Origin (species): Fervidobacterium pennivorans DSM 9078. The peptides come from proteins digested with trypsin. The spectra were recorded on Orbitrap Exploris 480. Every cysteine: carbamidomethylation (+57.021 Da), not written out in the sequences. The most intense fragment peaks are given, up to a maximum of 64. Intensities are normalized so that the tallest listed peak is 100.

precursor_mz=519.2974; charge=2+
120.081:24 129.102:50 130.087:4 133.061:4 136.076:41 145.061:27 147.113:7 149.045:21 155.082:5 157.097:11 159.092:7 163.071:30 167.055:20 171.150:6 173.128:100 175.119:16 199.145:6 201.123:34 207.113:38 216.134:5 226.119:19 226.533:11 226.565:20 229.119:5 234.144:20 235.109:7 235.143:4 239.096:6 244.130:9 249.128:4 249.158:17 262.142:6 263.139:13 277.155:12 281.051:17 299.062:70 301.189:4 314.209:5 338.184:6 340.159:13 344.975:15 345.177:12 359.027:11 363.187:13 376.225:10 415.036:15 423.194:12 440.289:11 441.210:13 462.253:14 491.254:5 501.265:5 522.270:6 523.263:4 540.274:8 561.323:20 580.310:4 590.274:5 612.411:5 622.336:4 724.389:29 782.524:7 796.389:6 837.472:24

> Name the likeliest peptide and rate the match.
SIIYVVESK (confident, 99%)

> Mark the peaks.
m/z 173.128: a2
m/z 129.102: y1-H2O
m/z 136.076: imm Y
m/z 201.123: b2
m/z 724.389: y6
m/z 837.472: y7
m/z 561.323: y5
m/z 234.144: y2
m/z 462.253: y4
m/z 363.187: y3
m/z 345.177: y3-H2O
m/z 376.225: internal IYV
m/z 147.113: y1
m/z 491.254: internal YVVE
m/z 216.134: y2-H2O
m/z 314.209: b3
m/z 130.087: y1-NH3

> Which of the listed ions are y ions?
y1, y2, y3, y4, y5, y6 and y7.